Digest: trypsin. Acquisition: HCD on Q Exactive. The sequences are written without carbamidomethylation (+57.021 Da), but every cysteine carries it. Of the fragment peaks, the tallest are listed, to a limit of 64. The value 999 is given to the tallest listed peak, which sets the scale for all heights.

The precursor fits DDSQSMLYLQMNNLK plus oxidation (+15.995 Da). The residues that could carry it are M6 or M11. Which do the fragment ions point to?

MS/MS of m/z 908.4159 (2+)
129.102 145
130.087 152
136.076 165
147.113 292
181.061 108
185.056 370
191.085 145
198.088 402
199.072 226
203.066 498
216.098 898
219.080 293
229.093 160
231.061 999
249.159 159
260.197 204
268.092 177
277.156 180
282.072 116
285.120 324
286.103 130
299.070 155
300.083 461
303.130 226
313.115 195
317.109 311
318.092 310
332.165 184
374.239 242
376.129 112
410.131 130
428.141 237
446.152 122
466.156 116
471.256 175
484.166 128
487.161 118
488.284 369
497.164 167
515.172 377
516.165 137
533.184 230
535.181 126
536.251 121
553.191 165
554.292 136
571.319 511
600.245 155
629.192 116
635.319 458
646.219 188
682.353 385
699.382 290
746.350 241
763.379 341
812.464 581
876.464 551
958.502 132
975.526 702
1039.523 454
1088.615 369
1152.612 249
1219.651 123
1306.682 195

M11 is the modified position, so the peptide reads DDSQSMLYLQM[Oxidation]NNLK. A fit to y5 at 635.319, y7 at 876.464 and y8 at 1039.523 is obtained with M11 and not with M6.

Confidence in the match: 0.99
Peak assignments: 129.102 y1-H2O | 130.087 y1-NH3 | 136.076 imm. Y | 147.113 y1 | 191.085 int SM-CO | 198.088 int SQ-H2O | 203.066 a2 | 216.098 int SQ | 219.080 int SM | 229.093 int NN | 231.061 b2 | 249.159 int LY-CO | 260.197 y2 | 277.156 int LY | 285.120 int SQS-H2O | 300.083 b3-H2O | 303.130 int SQS | 318.092 b3 | 332.165 int SML | 374.239 y3 | 376.129 int M[Oxidation]NN | 428.141 b4-H2O | 446.152 b4 | 471.256 y4-NH3 | 488.284 y4 | 515.172 b5-H2O | 533.184 b5 | 571.319 y5-CH4SO | 635.319 y5 | 646.219 b6-H2O | 699.382 y6-CH4SO | 746.350 y6-NH3 | 763.379 y6 | 812.464 y7-CH4SO | 876.464 y7 | 975.526 y8-CH4SO | 1039.523 y8 | 1088.615 y9-CH4SO | 1152.612 y9 | 1219.651 y10-CH4SO | 1306.682 y11-CH4SO